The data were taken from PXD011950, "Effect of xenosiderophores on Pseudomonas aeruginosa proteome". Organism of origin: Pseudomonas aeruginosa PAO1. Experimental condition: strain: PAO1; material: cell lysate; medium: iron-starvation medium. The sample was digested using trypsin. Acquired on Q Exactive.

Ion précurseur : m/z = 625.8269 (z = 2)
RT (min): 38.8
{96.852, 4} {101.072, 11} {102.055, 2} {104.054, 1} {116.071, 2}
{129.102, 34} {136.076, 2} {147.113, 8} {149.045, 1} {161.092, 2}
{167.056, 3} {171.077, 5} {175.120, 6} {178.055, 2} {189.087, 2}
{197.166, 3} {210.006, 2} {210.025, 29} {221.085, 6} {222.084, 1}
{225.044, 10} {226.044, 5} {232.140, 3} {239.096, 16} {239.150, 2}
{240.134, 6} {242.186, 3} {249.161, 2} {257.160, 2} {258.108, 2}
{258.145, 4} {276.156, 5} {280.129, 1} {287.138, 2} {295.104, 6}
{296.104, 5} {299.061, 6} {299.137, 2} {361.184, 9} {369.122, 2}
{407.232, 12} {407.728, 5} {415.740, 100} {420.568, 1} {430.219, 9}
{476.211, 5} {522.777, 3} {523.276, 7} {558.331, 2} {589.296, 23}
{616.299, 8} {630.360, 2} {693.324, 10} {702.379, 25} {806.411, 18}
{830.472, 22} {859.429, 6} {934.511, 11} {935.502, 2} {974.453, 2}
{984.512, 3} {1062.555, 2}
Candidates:
- STQKITNAMEK: confident
Chemical formula: C51H91N15O19S
Calculated monoisotopic mass: 1249.6336 Da
Mass error: +4.5 ppm
Cleavages seen: 6 of 10
Protein: ATP synthase gamma chain (atpG, Q9HT19)
Location: 16-26
Stretches of unproven order: S1-T2, T6-M9
Peak annotations:
{96.852, 4}[none] {101.072, 11}[imm. Q] {102.055, 2}[imm. E] {104.054, 1}[imm. M] {116.071, 2}[none]
{129.102, 34}[y1-H2O] {136.076, 2}[none] {147.113, 8}[y1] {149.045, 1}[none] {161.092, 2}[a2]
{167.056, 3}[none] {171.077, 5}[b2-H2O] {175.120, 6}[none] {178.055, 2}[none] {189.087, 2}[b2]
{197.166, 3}[none] {210.006, 2}[none] {210.025, 29}[none] {221.085, 6}[none] {222.084, 1}[none]
{225.044, 10}[none] {226.044, 5}[none] {232.140, 3}[none] {239.096, 16}[none] {239.150, 2}[none]
{240.134, 6}[none] {242.186, 3}[none] {249.161, 2}[none] {257.160, 2}[none] {258.108, 2}[none]
{258.145, 4}[y2-H2O] {276.156, 5}[y2] {280.129, 1}[none] {287.138, 2}[none] {295.104, 6}[none]
{296.104, 5}[none] {299.061, 6}[none] {299.137, 2}[b3-H2O] {361.184, 9}[none] {369.122, 2}[none]
{407.232, 12}[none] {407.728, 5}[none] {415.740, 100}[none] {420.568, 1}[none] {430.219, 9}[none]
{476.211, 5}[none] {522.777, 3}[y9-H2O(2+)] {523.276, 7}[y9-NH3(2+)] {558.331, 2}[b5] {589.296, 23}[none]
{616.299, 8}[none] {630.360, 2}[none] {693.324, 10}[y6] {702.379, 25}[none] {806.411, 18}[y7]
{830.472, 22}[none] {859.429, 6}[none] {934.511, 11}[y8] {935.502, 2}[none] {974.453, 2}[none]
{984.512, 3}[none] {1062.555, 2}[y9]